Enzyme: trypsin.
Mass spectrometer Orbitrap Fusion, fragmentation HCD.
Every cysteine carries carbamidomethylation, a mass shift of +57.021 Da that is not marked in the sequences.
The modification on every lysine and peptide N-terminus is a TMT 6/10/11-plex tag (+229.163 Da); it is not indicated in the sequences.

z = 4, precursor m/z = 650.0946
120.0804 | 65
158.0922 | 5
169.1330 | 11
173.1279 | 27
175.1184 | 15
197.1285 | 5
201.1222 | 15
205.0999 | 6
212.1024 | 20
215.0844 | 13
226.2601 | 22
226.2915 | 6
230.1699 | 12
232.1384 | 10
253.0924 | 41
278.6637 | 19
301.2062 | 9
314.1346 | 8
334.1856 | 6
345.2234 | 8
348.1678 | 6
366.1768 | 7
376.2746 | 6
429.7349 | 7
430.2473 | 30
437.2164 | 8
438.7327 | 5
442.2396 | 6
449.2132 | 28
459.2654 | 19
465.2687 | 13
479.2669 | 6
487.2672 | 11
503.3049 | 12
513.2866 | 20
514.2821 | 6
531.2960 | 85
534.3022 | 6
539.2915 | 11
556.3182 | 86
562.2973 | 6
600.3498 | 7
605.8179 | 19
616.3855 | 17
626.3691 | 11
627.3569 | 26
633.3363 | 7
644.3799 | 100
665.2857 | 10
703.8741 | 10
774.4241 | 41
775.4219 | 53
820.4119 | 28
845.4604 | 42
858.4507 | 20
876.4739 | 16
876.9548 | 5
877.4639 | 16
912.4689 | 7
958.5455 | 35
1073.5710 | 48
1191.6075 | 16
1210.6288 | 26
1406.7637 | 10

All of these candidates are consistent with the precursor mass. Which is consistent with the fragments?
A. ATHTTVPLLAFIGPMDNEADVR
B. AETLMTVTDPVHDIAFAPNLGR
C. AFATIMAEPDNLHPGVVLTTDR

Best fit: B
A count of matched b and y ions gives 2 for A, 24 for B and 3 for C.

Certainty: very strong
Assignments: 644.3799 (b4+); 556.3182 (y5+); 531.2960 (b3+); 120.0804 (immonium F); 775.4219 (b5+); 1073.5710 (y10+); 845.4604 (y8+); 253.0924 (internal HD); 774.4241 (y7+); 958.5455 (y9+); 430.2473 (b2+); 820.4119 (b13++); 449.2132 (internal DPVH); 173.1279 (internal TV-CO); 627.3569 (y6+); 1210.6288 (y11+); 858.4507 (b6-H2O+); 513.2866 (b3-H2O+); 212.1024 (internal PN); 605.8179 (y11++); 459.2654 (y4+); 278.6637 (y5++); 616.3855 (a4+); 1191.6075 (b9+); 876.4739 (b6+); 175.1184 (y1+); 201.1222 (internal TV); 230.1699 (whole tag); 503.3049 (a3+); 626.3691 (b4-H2O+); 539.2915 (y5-NH3+); 169.1330 (internal PV-CO); 703.8741 (y13++); 232.1384 (y2+); 301.2062 (b1+); 437.2164 (internal HDIA); 345.2234 (y3+); 314.1346 (internal TDP); 633.3363 (internal PVHDIA); 366.1768 (internal HDI); 912.4689 (b15++); 562.2973 (internal PVHDI); 334.1856 (internal PVH); 442.2396 (y4-NH3+); 197.1285 (internal PV); 876.9548 (b14++); 158.0922 (y1-NH3+)